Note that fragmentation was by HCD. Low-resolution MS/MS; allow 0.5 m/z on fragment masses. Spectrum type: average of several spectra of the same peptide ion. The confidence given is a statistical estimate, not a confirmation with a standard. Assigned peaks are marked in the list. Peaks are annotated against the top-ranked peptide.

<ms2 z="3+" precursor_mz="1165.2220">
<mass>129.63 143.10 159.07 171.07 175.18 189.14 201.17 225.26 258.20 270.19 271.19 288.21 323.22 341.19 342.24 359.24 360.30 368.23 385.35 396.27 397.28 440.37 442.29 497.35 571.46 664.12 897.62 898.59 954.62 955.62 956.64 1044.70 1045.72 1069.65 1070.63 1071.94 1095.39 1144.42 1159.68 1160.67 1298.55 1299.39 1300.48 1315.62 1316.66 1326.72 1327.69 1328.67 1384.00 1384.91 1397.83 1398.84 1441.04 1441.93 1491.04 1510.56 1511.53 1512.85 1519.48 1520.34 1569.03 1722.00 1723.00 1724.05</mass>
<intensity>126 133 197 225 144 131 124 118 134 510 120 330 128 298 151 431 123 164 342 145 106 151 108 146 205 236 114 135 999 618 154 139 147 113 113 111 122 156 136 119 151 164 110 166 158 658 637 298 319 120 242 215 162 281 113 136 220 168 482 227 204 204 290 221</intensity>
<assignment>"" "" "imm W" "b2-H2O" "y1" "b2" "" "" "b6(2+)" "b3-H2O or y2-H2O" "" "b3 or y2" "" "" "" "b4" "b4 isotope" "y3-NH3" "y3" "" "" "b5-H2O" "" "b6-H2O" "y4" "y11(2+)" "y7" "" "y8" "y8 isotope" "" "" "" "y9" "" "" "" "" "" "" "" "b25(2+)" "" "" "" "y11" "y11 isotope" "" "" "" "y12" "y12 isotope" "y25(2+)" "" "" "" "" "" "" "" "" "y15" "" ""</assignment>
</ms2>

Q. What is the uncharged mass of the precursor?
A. Mass (neutral) 3492.644 Da, computed as (m/z − 1.00728) × 3.

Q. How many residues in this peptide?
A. Peptide length = 32 residues.

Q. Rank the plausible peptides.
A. TSVAVGVDGIFMEVHDDPLNAPC(cam)DGPTQWPLR
Confidence: 0.95

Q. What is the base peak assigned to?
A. What appears at m/z 954.62 is y8, namely the last 8 residues (GPTQWPLR), charge 1+.